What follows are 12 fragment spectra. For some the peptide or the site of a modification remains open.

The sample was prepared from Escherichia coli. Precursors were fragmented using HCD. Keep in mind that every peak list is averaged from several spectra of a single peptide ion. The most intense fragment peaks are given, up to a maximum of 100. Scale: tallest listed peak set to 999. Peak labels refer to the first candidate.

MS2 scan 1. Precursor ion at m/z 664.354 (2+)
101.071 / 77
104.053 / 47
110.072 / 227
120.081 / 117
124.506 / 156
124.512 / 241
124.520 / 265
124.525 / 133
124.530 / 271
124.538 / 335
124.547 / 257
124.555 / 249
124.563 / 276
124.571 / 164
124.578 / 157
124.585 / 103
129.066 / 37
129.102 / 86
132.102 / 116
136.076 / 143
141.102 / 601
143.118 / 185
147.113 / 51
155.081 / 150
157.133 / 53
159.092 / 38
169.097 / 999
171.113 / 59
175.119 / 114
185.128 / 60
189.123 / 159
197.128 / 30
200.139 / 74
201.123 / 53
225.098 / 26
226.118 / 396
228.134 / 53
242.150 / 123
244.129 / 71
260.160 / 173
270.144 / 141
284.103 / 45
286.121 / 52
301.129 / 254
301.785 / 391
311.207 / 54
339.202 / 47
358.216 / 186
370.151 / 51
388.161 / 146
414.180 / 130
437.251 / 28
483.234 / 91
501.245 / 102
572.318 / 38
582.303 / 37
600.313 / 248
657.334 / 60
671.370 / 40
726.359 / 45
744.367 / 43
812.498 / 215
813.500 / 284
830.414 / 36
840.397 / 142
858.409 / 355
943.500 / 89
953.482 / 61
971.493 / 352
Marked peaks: y1 +L = 132.102, y2 +G = 189.123, y3 +A = 260.160, y7 = 671.370, b2 +YH = 301.129, b3 +S = 388.161, b4 +L = 501.245, b5 +V = 600.313, b6 +G = 657.334, b7 +S = 744.367, b8 +N = 858.409, b9 +I = 971.493, y2-H2O = 171.113, y3-H2O = 242.150, y4-H2O = 339.202, b3-H2O = 370.151, b4-H2O = 483.234, b5-H2O = 582.303, b7-H2O = 726.359, b8-H2O = 840.397, b9-H2O = 953.482, a5 = 572.318, a8 = 830.414, a9 = 943.500, internal-PAG = 226.118, internal-VGS = 244.129, internal-HSLV = 437.251, Imm-H = 110.072, Imm-Y = 136.076
Assignment: YHSLVGSNIPAGL (confidence 99%)
Species: Escherichia coli

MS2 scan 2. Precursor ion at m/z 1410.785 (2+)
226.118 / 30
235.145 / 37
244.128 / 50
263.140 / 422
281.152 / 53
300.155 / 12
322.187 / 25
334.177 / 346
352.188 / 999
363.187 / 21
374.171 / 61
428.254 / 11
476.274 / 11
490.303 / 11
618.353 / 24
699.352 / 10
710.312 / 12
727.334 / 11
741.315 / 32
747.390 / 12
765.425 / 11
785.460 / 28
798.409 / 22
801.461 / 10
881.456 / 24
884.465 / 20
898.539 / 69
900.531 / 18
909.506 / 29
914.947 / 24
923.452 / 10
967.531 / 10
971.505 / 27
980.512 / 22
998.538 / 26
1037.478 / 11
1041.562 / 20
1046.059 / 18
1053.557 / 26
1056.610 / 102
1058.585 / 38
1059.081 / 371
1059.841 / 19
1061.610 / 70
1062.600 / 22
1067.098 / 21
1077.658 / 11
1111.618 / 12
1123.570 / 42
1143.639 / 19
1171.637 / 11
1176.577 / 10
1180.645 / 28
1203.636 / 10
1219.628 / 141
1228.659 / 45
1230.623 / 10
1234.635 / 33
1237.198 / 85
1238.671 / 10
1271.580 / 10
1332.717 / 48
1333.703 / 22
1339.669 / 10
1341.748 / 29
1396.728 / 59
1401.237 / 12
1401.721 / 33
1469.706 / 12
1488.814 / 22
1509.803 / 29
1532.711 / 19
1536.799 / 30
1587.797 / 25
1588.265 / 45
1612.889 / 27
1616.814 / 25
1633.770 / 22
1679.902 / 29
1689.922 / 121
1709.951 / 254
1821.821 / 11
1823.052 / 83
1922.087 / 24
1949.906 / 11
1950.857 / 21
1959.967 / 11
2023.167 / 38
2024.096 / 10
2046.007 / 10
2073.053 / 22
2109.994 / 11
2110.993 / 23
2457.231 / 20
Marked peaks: y8 = 801.461, y9 +V = 900.531, y11 +GV = 1056.610, y12 +N[Deamidated] = 1171.637, y13 +G = 1228.659, y14 +I = 1341.748, y17 +GTI = 1612.889, y18 +P = 1709.951, y19 +L = 1823.052, y20 +V = 1922.087, y21 +T = 2023.167, y22 2+ +V = 1061.610, b6 = 699.352, b7 +V = 798.409, b9 +TV = 998.538, b10 +L = 1111.618, b8-H2O = 881.456, b9-H2O = 980.512
Assignment: VWLGENVTVLPGTIIGN[Deamidated]GVVVGANSVVR (confidence 90%)
Species: Escherichia coli

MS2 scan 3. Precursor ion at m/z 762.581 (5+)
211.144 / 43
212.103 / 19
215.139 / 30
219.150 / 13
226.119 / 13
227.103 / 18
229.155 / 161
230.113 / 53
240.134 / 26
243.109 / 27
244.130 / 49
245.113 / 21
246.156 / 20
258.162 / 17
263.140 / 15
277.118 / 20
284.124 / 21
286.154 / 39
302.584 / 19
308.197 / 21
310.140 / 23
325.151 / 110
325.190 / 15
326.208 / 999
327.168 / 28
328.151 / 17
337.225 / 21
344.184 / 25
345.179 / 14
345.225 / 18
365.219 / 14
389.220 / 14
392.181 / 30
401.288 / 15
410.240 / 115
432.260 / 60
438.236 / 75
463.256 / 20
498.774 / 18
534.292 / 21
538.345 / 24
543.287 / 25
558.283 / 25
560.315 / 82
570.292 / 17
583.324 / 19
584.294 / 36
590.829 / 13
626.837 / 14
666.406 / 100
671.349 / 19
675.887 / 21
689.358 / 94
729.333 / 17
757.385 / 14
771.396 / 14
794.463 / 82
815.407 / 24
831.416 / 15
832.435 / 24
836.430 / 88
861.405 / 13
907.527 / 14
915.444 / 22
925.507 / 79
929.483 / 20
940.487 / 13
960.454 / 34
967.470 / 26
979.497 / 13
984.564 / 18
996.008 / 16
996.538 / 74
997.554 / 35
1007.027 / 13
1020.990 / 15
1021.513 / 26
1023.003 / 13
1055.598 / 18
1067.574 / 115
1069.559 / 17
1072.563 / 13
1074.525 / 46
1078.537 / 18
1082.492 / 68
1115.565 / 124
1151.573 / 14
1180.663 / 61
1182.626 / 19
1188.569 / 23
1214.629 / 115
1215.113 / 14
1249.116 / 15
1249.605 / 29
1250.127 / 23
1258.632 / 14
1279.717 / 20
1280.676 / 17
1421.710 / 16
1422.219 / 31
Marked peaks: y2 +AR = 246.156, y3 +V = 345.225, y4 +S = 432.260, y5 +Q = 560.315, y6 +E = 689.358, y6 2+ = 345.179, y7 +F = 836.430, y8 +M = 967.470, y9 +D = 1082.492, y17 2+ = 1020.990, y21 2+ = 1249.605, b2 +VW = 286.154, b6 = 832.435, b7 +P = 929.483, b9 +AD = 1115.565, b9 2+ = 558.283, b10 +V = 1214.629, b13 2+ +PTE = 771.396, b24 2+ = 1421.710, b30 3+ = 1188.569, y5-NH3 = 543.287, y6-H2O = 671.349, b6-NH3 = 815.407, b21-H2O 2+ = 1249.116, a2 = 258.162, internal-PAD = 284.124, internal-PTE-H2O = 310.140, internal-INP = 325.190, internal-PTE = 328.151, internal-TEI = 344.184, y21 2+ isotope = 1250.127, b24 2+ isotope = 1422.219
Assignment: VWLNRYPADVPTEINPDRYQSLVDMFEQSVAR (confidence 99%)
Species: Escherichia coli

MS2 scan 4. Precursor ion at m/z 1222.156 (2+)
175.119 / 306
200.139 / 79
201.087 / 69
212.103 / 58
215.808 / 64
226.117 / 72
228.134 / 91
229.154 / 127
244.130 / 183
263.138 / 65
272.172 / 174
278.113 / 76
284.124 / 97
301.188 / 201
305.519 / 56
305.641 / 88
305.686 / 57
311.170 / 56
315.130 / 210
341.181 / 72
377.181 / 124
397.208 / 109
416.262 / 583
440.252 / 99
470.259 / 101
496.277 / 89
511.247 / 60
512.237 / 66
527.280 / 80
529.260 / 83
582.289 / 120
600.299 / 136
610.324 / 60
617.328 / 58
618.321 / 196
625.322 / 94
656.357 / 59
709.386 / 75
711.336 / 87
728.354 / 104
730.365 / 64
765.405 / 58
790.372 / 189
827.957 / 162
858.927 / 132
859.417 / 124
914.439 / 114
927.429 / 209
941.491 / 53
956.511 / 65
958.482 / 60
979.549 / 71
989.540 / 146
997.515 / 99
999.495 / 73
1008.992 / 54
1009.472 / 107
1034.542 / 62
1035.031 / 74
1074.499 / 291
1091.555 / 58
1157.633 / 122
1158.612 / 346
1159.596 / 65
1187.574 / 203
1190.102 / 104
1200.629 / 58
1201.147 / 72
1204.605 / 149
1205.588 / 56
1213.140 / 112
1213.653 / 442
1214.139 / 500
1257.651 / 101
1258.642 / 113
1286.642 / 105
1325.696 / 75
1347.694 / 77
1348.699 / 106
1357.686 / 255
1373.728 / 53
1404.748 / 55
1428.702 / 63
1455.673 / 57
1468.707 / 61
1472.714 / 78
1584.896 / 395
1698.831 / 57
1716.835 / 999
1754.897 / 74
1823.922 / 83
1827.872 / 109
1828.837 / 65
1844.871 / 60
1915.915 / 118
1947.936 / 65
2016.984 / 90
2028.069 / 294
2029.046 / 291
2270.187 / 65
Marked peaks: y1 +R = 175.119, y3 +QI = 416.262, y15 2+ = 827.957, b2 +YN = 278.113, b3 +V = 377.181, b19 = 2028.069, y9-NH3 = 997.515, y12-NH3 = 1325.696, y17-NH3 = 1823.922, parent-H2O 2+ = 1213.140, parent-NH3 2+ = 1213.653, parent-NH3 2+ isotope = 1214.139, b19 isotope = 2029.046
Assignment: YNVILGEQLASQLGVNRGDQIR (confidence 60%)

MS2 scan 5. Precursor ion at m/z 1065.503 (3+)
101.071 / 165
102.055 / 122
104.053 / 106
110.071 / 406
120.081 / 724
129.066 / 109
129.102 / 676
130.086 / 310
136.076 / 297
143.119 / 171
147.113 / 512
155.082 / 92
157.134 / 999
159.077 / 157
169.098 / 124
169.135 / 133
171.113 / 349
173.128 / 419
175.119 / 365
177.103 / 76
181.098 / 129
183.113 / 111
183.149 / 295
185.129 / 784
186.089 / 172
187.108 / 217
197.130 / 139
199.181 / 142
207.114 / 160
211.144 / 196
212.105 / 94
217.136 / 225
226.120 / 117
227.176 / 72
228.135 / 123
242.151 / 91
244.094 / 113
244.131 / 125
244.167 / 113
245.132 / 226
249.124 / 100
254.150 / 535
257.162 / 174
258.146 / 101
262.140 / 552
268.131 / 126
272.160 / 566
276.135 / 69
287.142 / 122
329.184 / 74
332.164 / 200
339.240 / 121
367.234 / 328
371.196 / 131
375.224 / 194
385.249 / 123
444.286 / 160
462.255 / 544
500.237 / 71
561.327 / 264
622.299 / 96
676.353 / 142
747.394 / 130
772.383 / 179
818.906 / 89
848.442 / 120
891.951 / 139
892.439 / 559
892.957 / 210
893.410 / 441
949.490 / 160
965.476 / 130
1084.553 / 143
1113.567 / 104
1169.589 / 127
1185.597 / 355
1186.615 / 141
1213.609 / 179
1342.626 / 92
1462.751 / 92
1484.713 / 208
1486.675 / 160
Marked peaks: y1 +K = 147.113, y2 +D = 262.140, y3 +L = 375.224, y4 +S = 462.255, y5 +V = 561.327, y6 +D = 676.353, y7 +A = 747.394, y8 +T = 848.442, y9 +T = 949.490, y14 = 1462.751, y1-H2O = 129.102, y1-NH3 = 130.086, y2-H2O = 244.131, y5-H2O 2+ = 272.160, internal-AGF = 276.135, internal-LGEA = 371.196, internal-ALSL = 385.249, Imm-E = 102.055, Imm-M = 104.053, Imm-F = 120.081
Assignment: C[Carbamidomethyl]FSMALSLM[Oxidation]LGEAGFTPTSIDTTADVSLDK (confidence 55%); C[Carbamidomethyl]FSM[Oxidation]ALSLMLGEAGFTPTSIDTTADVSLDK (confidence 35%)
Species: Escherichia coli

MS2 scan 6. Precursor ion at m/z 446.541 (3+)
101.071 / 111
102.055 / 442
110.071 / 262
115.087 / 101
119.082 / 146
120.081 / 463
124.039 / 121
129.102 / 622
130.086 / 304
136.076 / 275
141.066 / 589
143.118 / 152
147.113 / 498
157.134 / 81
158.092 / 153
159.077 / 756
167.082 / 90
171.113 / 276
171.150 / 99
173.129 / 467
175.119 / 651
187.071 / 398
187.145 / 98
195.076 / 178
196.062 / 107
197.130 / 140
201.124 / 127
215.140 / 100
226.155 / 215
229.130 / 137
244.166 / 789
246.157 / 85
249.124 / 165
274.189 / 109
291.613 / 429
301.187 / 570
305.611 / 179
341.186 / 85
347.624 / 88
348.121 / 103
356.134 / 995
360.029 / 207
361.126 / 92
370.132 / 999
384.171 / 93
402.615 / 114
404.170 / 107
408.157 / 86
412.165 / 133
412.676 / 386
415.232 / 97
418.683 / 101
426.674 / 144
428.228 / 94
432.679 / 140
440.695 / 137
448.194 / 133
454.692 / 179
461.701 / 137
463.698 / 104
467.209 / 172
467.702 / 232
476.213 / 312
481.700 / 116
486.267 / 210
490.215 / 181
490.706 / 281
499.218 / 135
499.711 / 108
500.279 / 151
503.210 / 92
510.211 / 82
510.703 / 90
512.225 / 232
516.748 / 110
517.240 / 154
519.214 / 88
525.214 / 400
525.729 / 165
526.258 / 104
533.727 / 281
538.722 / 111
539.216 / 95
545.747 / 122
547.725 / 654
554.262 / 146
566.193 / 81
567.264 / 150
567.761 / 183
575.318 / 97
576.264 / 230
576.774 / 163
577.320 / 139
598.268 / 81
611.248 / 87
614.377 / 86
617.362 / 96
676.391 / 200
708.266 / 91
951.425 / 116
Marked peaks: y1 +K = 147.113, y2 +P = 244.166, y4 +GN = 415.232, y5 +A = 486.267, y9 = 951.425, y9 2+ = 476.213, b2 +GE = 187.071, y1-H2O = 129.102, y1-NH3 = 130.086, y2-H2O = 226.155, y3-NH3 = 341.186, y9-H2O 2+ = 467.209, y9-NH3 2+ = 467.702, y10-H2O 2+ = 516.748, y10-NH3 2+ = 517.240, y11-H2O 2+ = 567.264, y11-NH3 2+ = 567.761, b6-H2O = 554.262, a2 = 159.077, Imm-Q = 101.071, Imm-E = 102.055
Assignment: GETVGQELAGNPK with a potassium ion in place of a proton (+37.956 Da) (unlocalised) (confidence 99%)
Species: Escherichia coli

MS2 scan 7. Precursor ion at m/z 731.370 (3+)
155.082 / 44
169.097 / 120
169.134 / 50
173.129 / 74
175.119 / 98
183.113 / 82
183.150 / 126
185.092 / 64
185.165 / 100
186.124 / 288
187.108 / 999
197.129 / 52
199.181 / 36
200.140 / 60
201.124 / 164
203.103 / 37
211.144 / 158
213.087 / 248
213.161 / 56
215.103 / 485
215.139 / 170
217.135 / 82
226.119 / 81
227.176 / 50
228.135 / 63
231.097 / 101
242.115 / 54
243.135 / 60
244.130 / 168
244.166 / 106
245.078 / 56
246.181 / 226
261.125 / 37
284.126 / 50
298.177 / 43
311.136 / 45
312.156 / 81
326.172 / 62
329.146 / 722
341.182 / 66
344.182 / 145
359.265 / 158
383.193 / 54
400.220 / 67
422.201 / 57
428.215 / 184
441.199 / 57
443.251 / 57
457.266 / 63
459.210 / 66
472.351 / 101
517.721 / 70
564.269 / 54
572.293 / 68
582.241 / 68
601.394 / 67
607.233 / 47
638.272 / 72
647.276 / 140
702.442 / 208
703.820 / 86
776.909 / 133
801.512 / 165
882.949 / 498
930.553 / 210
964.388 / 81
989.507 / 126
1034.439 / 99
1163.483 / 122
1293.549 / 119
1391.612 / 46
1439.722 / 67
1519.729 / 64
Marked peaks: y2 +VK = 246.181, y3 +L = 359.265, y4 +I = 472.351, y5 +E = 601.394, y6 +T = 702.442, y7 +V = 801.512, y8 +E = 930.553, y13 = 1439.722, y14 2+ +I = 776.909, y16 2+ +PD = 882.949, y18 2+ +NV = 989.507, b2 +DV = 215.103, b3 +N = 329.146, b4 +V = 428.215, b10 = 1034.439, b11 +E = 1163.483, y8-NH3 2+ = 457.266, b3-H2O = 311.136, a2 = 187.108, a4 = 400.220, internal-VP-CO = 169.134, internal-VT-CO = 173.129, internal-VT-H2O = 183.113, internal-PD-CO = 185.092, internal-LV-CO = 185.165, internal-VP = 197.129, internal-IL-CO = 199.181, internal-VT = 201.124, internal-TE-CO = 203.103, internal-PD = 213.087, internal-LV = 213.161, internal-EI-CO = 215.139, internal-IL = 227.176, internal-TE = 231.097, internal-EI = 243.135, internal-VPD = 312.156, internal-PDI = 326.172, internal-TEI = 344.182, internal-PDIG = 383.193, internal-VTEI = 443.251, internal-EVTE = 459.210, internal-PDIGSD[Cation:Na] = 607.233
Assignment: DVNVPDIGSDEVEVTEILVK, carrying a sodium ion in place of a proton (+21.982 Da) at an undetermined site (confidence 99%)
Species: Escherichia coli

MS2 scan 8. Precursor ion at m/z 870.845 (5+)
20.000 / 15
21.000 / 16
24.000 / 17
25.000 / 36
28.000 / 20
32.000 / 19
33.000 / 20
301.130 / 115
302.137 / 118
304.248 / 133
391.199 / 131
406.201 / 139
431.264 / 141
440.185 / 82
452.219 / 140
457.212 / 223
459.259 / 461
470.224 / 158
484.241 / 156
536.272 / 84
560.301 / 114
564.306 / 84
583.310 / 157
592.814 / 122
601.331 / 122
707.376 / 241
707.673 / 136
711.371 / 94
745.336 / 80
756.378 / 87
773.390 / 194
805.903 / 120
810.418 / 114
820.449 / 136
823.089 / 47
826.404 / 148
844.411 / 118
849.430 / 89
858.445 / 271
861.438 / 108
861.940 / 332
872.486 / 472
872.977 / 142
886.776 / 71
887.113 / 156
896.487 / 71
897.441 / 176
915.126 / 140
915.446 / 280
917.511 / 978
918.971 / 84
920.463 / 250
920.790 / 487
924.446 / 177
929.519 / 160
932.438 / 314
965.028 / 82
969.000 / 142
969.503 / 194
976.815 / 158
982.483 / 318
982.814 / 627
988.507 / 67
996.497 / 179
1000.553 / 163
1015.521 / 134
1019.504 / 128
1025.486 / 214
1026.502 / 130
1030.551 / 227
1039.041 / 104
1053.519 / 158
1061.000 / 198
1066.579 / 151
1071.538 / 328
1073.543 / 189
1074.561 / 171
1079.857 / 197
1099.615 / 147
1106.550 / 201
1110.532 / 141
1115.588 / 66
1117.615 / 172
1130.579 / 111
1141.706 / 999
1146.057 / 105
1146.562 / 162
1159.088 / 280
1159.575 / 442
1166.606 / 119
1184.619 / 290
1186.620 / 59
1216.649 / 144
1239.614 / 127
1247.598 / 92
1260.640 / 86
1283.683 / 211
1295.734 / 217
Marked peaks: y4 = 431.264, y5 +E = 560.301, y6 +F = 707.376, y7 +L = 820.449, y8 +P = 917.511, y8 2+ = 459.259, y10 +TV = 1117.615, y16 2+ = 872.977, y17 2+ +L = 929.519, y18 2+ +A = 965.028, y19 2+ +M = 1030.551, y21 2+ +VA = 1115.588, b2 +YH = 301.130, b17 2+ = 932.438, b18 2+ +W = 1025.486, b19 2+ +A = 1061.000, b19 3+ = 707.673, b20 2+ +V = 1110.532, b21 2+ +A = 1146.057, y10-H2O = 1099.615, b21 2+ isotope = 1146.562
Assignment: YHVNFM[Oxidation]GGDLGKDLTQAWAVAMALGVEDKVTVPLFEGVQK (confidence 85%)
Species: Escherichia coli

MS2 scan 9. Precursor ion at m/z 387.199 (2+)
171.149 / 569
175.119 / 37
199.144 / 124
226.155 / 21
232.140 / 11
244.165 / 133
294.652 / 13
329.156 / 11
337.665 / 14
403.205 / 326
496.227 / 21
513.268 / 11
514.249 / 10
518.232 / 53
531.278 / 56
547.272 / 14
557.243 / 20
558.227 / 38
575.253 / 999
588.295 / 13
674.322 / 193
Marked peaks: y1 +R = 175.119, y2 +G = 232.140, y4 +GN = 403.205, y5 +D = 518.232, y6 +G = 575.253, y7 +V = 674.322, y7 2+ = 337.665, b2 +VV = 199.144, y3-NH3 = 329.156, y6-H2O = 557.243, y6-NH3 = 558.227, a2 = 171.149
Assignment: VVGDGNGR (confidence 99%)
Species: Escherichia coli

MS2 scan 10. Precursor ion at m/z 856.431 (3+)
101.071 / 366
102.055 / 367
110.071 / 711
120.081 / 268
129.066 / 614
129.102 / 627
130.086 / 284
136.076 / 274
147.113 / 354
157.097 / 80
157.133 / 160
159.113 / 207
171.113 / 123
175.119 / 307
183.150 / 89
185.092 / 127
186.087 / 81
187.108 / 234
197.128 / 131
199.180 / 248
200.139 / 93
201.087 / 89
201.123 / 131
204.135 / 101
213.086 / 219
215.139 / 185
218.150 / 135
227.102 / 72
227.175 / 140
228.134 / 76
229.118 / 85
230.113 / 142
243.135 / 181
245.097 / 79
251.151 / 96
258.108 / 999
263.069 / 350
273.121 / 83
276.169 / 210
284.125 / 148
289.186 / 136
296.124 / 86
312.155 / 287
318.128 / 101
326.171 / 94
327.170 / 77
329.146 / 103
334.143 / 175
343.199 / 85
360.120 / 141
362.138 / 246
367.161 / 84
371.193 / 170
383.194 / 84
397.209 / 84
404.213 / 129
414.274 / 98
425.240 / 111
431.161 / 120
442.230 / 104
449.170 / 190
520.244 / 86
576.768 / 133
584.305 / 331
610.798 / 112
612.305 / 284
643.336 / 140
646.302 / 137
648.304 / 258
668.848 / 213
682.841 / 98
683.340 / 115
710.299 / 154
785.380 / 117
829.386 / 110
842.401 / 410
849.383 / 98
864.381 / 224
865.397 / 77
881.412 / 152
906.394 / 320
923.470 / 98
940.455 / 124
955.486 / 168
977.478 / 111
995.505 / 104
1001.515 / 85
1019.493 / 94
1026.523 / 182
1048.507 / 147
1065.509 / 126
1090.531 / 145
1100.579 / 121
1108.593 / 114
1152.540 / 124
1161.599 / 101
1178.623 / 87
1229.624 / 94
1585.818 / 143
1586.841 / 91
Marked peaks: y1 +K = 147.113, y2 +A = 218.150, y3 +A = 289.186, y4 +D = 404.213, y6 +PM[Oxidation] = 648.304, y9 +GGS = 849.383, y10 +G = 906.394, y11 +L = 1019.493, y12 +A = 1090.531, b2 +GA = 129.066, b3 +E = 258.108, b4 +L = 371.193, b5 +A = 442.230, b11 = 1152.540, b11 2+ = 576.768, b13 2+ +VI = 682.841, y1-H2O = 129.102, y1-NH3 = 130.086, y2-H2O = 200.139, y2-NH3 = 201.123, y6-CH4SO = 584.305, y9-CH4SO = 785.380, y10-CH4SO = 842.401, y11-CH4SO = 955.486, y12-CH4SO = 1026.523, y17-CH4SO = 1585.818, a2 = 101.071, a3 = 230.113, a4 = 343.199, internal-LGG = 228.134, internal-ANS = 273.121, internal-PD[Cation:Na]V = 334.143, internal-PM[Oxidation]D = 360.120, internal-PM[Oxidation]DA = 431.161, Imm-E = 102.055, Imm-F = 120.081, b13 2+ isotope = 683.340, y17-CH4SO isotope = 1586.841
Assignment: GAELANSFKPDVIIALGGGSPM[Oxidation]DAAK and a sodium ion in place of a proton (+21.982 Da), position not fixed by the fragments (confidence 99%)
Species: Escherichia coli

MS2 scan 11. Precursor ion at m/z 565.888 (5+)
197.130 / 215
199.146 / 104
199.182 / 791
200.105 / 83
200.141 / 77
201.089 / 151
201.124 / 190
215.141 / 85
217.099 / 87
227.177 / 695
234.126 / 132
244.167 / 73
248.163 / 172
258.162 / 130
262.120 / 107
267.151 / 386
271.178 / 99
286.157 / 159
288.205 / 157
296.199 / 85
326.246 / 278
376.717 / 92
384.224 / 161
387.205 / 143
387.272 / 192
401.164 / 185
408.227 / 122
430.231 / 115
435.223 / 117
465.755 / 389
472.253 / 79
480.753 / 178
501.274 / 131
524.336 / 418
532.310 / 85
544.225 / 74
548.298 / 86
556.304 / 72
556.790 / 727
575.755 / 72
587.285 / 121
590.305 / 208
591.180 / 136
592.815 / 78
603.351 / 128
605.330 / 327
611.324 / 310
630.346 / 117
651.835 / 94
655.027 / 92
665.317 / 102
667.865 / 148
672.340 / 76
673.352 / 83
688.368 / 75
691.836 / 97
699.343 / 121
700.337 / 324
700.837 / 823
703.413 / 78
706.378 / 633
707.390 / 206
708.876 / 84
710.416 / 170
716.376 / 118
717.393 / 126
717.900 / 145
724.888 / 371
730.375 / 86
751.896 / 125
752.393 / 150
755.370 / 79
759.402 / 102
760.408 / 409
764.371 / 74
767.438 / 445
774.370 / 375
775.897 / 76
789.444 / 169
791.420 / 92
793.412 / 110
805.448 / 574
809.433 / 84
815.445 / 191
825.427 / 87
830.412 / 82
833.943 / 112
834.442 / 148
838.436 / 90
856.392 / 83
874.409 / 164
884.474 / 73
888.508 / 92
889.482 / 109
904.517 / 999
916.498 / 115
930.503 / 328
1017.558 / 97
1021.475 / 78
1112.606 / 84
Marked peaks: y5 = 611.324, y7 +SG = 755.370, y12 2+ = 667.865, y13 2+ +N = 724.888, y14 2+ +A = 760.408, y15 2+ +F = 833.943, y15 3+ = 556.304, b2 +VW = 286.157, b3 +T = 387.205, y13-NH3 2+ = 716.376, y14-NH3 2+ = 751.896, y15-NH3 2+ = 825.427, a2 = 258.162, y14-NH3 2+ isotope = 752.393, y15 2+ isotope = 834.442
Assignment: VWTWDKSAGGAFANINRPVSGPTHEK (confidence 90%)
Species: Escherichia coli

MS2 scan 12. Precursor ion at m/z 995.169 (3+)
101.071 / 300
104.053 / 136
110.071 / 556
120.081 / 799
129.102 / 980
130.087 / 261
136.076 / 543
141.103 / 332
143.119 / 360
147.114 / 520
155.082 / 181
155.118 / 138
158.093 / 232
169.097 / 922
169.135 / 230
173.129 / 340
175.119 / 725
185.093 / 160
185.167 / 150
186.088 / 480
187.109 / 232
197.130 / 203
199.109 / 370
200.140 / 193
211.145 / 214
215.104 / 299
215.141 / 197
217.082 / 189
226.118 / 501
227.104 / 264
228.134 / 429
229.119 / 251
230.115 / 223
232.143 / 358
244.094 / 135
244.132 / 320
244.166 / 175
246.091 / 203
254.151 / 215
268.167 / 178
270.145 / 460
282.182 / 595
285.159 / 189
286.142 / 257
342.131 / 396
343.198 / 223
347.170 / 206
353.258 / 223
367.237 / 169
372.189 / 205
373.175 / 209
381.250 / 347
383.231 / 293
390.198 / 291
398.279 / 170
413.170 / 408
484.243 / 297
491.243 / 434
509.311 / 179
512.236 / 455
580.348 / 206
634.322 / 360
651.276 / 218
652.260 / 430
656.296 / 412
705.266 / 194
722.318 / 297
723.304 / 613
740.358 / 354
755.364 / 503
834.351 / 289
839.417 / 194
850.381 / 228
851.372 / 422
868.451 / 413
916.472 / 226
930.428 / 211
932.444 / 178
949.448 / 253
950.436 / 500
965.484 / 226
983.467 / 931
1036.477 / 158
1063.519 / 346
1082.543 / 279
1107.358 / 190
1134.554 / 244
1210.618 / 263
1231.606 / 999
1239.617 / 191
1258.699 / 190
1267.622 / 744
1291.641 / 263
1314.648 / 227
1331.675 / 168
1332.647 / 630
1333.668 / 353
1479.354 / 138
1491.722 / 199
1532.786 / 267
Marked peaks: y1 +K = 147.114, y3 +QD = 390.198, y4 +T = 491.243, y5 +C[Carboxymethyl] = 652.260, y6 +A = 723.304, y7 +Q = 851.372, y8 +V = 950.436, y9 +I = 1063.519, y10 +A = 1134.554, y11 +P = 1231.606, y12 +T = 1332.647, y14 +TV = 1532.786, b2 +DK = 244.132, b6 = 656.296, b7 +V = 755.364, b8 +L = 868.451, b9 +D = 983.467, b10 +V = 1082.543, b11 +Q = 1210.618, b12 +G = 1267.622, b12 2+ = 634.322, y1-H2O = 129.102, y1-NH3 = 130.087, y3-H2O = 372.189, y3-NH3 = 373.175, y7-NH3 = 834.351, y8-H2O = 932.444, y12-H2O = 1314.648, b2-H2O = 226.118, b2-NH3 = 227.104, b9-H2O = 965.484, b18-H2O 2+ = 916.472, a12 = 1239.617, internal-TPA = 270.145, internal-PAI = 282.182, internal-VQG = 285.159, internal-DAV = 286.142, internal-PED = 342.131, internal-GIAT = 343.198, internal-PAIV = 381.250, internal-TPAI = 383.231, internal-PEDA = 413.170, internal-PAIVQ = 509.311, internal-PEDAV = 512.236, internal-PAIVQA = 580.348, Imm-Q = 101.071, y12 isotope = 1333.668
Assignment: DKPEDAVLDVQGIATVTPAIVQAC[Carboxymethyl]TQDK (confidence 99%)
Species: Escherichia coli